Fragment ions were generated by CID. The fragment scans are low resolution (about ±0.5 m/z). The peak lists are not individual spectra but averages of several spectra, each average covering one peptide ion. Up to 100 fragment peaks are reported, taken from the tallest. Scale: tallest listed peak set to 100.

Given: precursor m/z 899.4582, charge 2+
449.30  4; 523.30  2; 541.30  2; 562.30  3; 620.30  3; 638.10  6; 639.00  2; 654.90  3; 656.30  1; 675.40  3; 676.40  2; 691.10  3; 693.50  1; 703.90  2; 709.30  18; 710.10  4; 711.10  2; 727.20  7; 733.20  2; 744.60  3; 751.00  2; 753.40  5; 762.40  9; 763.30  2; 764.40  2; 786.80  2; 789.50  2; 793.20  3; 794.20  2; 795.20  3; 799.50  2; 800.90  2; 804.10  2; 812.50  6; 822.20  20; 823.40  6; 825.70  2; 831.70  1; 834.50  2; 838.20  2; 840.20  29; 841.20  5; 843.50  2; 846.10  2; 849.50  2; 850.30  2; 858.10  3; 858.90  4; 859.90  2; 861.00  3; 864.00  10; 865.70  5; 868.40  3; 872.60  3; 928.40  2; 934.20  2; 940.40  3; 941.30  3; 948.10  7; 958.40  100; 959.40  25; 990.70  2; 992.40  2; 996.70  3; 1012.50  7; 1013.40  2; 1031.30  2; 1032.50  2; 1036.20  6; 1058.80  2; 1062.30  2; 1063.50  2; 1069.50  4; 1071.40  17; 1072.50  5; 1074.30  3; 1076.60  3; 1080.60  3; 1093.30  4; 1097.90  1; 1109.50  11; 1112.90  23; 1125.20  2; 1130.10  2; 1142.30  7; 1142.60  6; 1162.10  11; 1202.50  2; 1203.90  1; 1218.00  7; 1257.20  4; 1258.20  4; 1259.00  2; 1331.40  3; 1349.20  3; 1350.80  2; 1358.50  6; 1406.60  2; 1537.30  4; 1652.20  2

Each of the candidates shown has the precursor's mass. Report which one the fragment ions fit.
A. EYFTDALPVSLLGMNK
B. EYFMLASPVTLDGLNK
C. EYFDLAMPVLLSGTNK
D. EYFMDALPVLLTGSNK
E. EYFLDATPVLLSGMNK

A, which is EYFTDALPVSLLGMNK.

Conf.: confident
Peak labels:
  958.40 y(9)
  840.20 b(7)
  959.40 y(9) iso1
  822.20 b(7)-H2O
  709.30 b(6)-H2O
  1071.40 y(10)
  762.40 y(7)
  727.20 b(6)
  1036.20 b(9)
  1358.50 y(13)
  638.10 b(5)-H2O
  1142.60 y(11)
  841.20 b(7) iso1
  1072.50 y(10) iso1
  941.30 y(9)-NH3
  562.30 y(5)
  1331.40 b(12)-H2O
  940.40 y(9)-H2O
  675.40 y(6)
  639.00 b(5)-H2O iso1
  763.30 y(7) iso1